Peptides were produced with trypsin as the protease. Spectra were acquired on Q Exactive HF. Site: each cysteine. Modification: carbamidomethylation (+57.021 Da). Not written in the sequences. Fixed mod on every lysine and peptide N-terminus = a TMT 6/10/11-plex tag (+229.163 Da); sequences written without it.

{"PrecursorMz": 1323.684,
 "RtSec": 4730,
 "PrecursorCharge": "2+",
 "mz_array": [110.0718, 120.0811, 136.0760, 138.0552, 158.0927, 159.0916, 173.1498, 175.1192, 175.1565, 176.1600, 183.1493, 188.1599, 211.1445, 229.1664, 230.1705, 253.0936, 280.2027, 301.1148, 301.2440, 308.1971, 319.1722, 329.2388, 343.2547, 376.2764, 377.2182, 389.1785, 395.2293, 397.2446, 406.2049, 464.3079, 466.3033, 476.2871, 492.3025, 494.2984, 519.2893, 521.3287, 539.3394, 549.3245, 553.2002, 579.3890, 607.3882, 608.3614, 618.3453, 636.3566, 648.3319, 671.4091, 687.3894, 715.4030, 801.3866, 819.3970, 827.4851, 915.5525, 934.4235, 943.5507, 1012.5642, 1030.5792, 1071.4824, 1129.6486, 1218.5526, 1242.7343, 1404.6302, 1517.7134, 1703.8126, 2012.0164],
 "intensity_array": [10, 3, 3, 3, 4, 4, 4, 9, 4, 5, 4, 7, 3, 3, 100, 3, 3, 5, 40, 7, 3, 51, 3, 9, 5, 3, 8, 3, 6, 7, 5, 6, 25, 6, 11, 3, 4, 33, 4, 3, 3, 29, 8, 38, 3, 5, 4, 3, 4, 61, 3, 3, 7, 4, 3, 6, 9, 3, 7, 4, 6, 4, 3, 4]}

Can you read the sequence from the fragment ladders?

Neutral mass 2645.353 Da (precursor m/z 1323.684, 2+).

The y ladder begins at 19.018 (water plus a proton) and is read from the C-terminus:
y1 175.1192: +156.1014 = R
y3 319.1722: +144.0530 = a gap that may be G + S (this step gives no order)
y4 406.2049: +87.0327 = S
y5 519.2893: +113.0844 = L/I
y6 648.3319: +129.0426 = E
y8 819.3970: +171.0651 = a gap that may be G + N (this step gives no order)
y9 934.4235: +115.0265 = D
y10 1071.4824: +137.0589 = H
y11 1218.5526: +147.0702 = F
y12 1404.6302: +186.0776 = W
y13 1517.7134: +113.0832 = L/I
y? 1703.8126: +186.0992 = a gap that may be W, or S + V (this step gives no order)
The whole peptide (MH+) lies 942.55 above the last y ion, matching a gap, not read here

b ladder, read from the N-terminal end, beginning with a proton (1.007):
b1 329.2388: +328.2315 = V with the terminal +229.16
b2 492.3025: +163.0637 = Y
b3 549.3245: +57.0220 = G
b4 636.3566: +87.0321 = S
b? 943.5507: +307.1941 = a gap, not read here
b? 1030.5792: +87.0285 = S
b? 1129.6486: +99.0694 = V
b? 1242.7343: +113.0857 = L/I

From these steps alone: VYGS<gap 307.1941>SVLWFHD<gap 171.0651>ELS<gap 144.0530>R. L stands for leucine or isoleucine, which have the same mass.

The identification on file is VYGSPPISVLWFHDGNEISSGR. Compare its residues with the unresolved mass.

307.1941 = PPI (calculated 307.190)
171.0651 = GN (calculated 171.064)
144.0530 = SG (calculated 144.053)
The peptide's calculated mass is 2645.344 Da.

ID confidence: secure
Identified fragments:
imm(H)	110.0718
imm(F)	120.0811
imm(Y)	136.0760
y1-NH3	158.0927
imm(W)	159.0916
y1	175.1192
int. PI-CO	183.1493
int. PI	211.1445
whole tag	230.1705
int. HD	253.0936
int. GNE	301.1148
a1	301.2440
int. PPI	308.1971
y3	319.1722
b1	329.2388
y4-NH3	389.1785
int. SPPI	395.2293
int. PISV	397.2446
y4	406.2049
a2	464.3079
b2	492.3025
int. PPISV	494.2984
y5	519.2893
a3	521.3287
b3	549.3245
a4	608.3614
b4-H2O	618.3453
b4	636.3566
y6	648.3319
b5-H2O	715.4030
y8-H2O	801.3866
y8	819.3970
a7	915.5525
y9	934.4235
b7	943.5507
b8-H2O	1012.5642
b8	1030.5792
y10	1071.4824
b9	1129.6486
y11	1218.5526
b10	1242.7343
y12	1404.6302
y13	1517.7134
y15	1703.8126